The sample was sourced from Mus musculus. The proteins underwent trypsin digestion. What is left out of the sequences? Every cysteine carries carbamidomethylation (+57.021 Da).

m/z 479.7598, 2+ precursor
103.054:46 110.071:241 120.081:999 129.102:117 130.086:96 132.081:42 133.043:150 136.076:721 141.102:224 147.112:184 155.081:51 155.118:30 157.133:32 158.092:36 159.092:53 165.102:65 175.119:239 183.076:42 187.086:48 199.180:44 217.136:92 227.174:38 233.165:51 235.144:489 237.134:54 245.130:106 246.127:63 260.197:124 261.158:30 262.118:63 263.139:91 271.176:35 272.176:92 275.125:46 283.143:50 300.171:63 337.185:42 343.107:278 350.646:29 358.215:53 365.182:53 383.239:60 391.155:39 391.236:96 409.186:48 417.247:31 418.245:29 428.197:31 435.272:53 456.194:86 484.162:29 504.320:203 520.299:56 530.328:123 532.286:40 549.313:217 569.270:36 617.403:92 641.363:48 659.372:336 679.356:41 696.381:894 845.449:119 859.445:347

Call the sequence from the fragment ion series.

Neutral precursor mass: 957.505 Da, from m/z 479.7598 at charge 2+.

Take water plus a proton (19.018) as the start and read the y series from the C-terminus:
y1 175.119: +156.101 = R
y3 435.272: +260.153 = a gap that fits F + L/I (order open)
y4 549.313: +114.041 = N
y5 696.381: +147.068 = F
y6 859.445: +163.064 = Y
Beyond the last y ion, up to the whole peptide (MH+): 99.07 = V

Combined: VYFN<260.153>R. These steps give only the mass of each gap.

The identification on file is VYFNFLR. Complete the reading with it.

Gap 260.153 -> FL (260.152)
Peptide mass: 957.507 Da (calculated).

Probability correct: 0.99
Ions assigned: imm F = 120.081; imm Y = 136.076; y_1-NH3 = 158.092; y_1 = 175.119; int(FL-CO) = 233.165; a_2 = 235.144; b_2-H2O = 245.130; int(FL) = 261.158; int(FN) = 262.118; b_2 = 263.139; y_2-NH3 = 271.176; int(FNF) = 409.186; y_3-NH3 = 418.245; y_3 = 435.272; y_4-NH3 = 532.286; y_4 = 549.313; y_5-NH3 = 679.356; y_5 = 696.381; y_6 = 859.445